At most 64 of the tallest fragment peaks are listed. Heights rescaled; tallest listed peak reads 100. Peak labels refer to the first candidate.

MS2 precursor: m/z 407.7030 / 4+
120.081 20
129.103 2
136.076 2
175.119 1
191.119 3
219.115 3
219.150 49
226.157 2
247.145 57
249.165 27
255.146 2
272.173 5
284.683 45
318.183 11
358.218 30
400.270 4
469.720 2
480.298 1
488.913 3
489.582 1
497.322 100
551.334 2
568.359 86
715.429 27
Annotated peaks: imm Y = 136.08 | y1 = 175.12 | y7++ = 469.72 | y12+++ = 488.91
Best candidate: YARGEIDAEEYRR
Confidence in the match: fairly high, 90%
Elemental formula: C69H106N22O24
Theoretical neutral mass: 1626.7750 Da
Precursor error: +4.8 ppm
Matched intensity: 2%
Bond coverage: 3 of 12
Organism: Acididesulfobacillus acetoxydans
Order taken from the database: A2-I6, D7-R12

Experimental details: Organism of origin: Acididesulfobacillus acetoxydans. Conditions of this sample: strain: DSM 29876; material: cells; medium: anoxic basal medium with glycerol and yeast extract; time: mid-exponential phase; treatment: sulfate as electron acceptor (20 mM sulfate). The protein sample was treated with trypsin for digestion. Tandem mass spectra were obtained on Orbitrap Exploris 480 by means of HCD fragmentation.